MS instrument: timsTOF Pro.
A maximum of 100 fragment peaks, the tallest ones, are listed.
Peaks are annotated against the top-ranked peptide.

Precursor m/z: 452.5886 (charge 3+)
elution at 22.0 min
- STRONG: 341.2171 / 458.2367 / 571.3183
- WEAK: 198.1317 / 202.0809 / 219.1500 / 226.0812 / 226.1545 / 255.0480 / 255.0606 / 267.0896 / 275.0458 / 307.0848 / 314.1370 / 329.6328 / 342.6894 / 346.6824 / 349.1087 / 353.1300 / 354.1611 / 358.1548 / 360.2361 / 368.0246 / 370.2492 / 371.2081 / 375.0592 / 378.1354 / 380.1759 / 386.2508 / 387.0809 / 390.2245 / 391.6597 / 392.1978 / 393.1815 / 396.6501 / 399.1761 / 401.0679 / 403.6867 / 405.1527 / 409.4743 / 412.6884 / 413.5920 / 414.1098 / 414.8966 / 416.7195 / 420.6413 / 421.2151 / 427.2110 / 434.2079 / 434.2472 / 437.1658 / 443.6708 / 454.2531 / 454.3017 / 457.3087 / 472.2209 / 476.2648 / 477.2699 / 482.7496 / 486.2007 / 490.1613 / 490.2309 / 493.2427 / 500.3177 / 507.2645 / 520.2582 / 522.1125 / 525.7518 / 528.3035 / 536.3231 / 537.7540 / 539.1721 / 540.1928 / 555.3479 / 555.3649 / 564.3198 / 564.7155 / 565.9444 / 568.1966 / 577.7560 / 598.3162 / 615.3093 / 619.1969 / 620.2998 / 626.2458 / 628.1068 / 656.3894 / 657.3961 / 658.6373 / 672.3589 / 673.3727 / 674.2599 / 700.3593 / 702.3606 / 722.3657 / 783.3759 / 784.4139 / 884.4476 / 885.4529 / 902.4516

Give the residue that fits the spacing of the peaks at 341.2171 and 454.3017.
A residue mass of 113.0841, that of leucine or isoleucine (L/I), matches the observed gap of 113.0846.

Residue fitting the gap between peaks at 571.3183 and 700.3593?
Here the gap is 129.0410, a match for glutamate (E) with its residue mass of 129.0426.

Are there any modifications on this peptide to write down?
The answer is no.

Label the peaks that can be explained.
| m/z | ion |
|---|---|
| 341.22 | y3 |
| 454.30 | y4 |
| 555.35 | y5 |
| 656.39 | y6 |
| 458.24 | b4 |
| 571.32 | b5 |
| 700.36 | b6 |
| 902.45 | b8 |
| 226.15 | y2-H2O |
| 392.20 | b7-H2O++ |
| 884.45 | b8-H2O |

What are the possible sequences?
VRSDLETTIPKP (high, 99%)